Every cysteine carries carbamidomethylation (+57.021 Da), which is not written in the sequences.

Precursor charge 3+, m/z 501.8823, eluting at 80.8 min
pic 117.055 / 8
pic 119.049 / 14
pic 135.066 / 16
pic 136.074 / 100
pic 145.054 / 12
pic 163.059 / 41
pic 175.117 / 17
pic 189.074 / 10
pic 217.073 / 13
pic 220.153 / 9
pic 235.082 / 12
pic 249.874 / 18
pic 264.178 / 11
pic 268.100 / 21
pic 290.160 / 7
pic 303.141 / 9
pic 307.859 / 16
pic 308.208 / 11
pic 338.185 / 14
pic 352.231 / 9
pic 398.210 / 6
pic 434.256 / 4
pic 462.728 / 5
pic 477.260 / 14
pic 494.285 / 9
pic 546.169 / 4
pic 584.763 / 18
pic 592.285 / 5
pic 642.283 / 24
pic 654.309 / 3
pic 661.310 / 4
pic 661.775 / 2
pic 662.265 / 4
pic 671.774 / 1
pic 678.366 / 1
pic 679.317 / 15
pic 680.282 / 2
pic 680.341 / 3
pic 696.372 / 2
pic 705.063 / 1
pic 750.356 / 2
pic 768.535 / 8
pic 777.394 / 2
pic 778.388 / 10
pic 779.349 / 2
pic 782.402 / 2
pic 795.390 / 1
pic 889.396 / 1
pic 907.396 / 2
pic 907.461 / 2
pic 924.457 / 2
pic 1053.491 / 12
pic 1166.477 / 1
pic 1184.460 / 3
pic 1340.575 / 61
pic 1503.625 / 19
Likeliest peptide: YGDDEEVSDYRR
Reliability: confident, 99%
Mods: none; Chemical formula: C62H90N18O26; Intensity explained: 49%; Backbone bonds with an ion: 8 of 11; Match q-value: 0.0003; Order taken from the database: V7-D9, Y10-R11
Interpreted peaks: 136.074 -> Imm-Y, 175.117 -> y1, 398.210 -> y6^2+, 462.728 -> y7^2+, 477.260 -> y3-NH3, 494.285 -> y3, 584.763 -> y9^2+, 592.285 -> y4-NH3, 642.283 -> y10^2+, 661.775 -> y11-H2O^2+, 662.265 -> y11-NH3^2+, 679.317 -> y5-NH3, 777.394 -> y6-H2O, 778.388 -> y6-NH3, 924.457 -> y7, 1053.491 -> y8, 1340.575 -> y11

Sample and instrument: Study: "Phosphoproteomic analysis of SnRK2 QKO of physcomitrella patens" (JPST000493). The sample: organism: Physcomitrella patens. Protease: trypsin. The data come from TripleTOF 5600.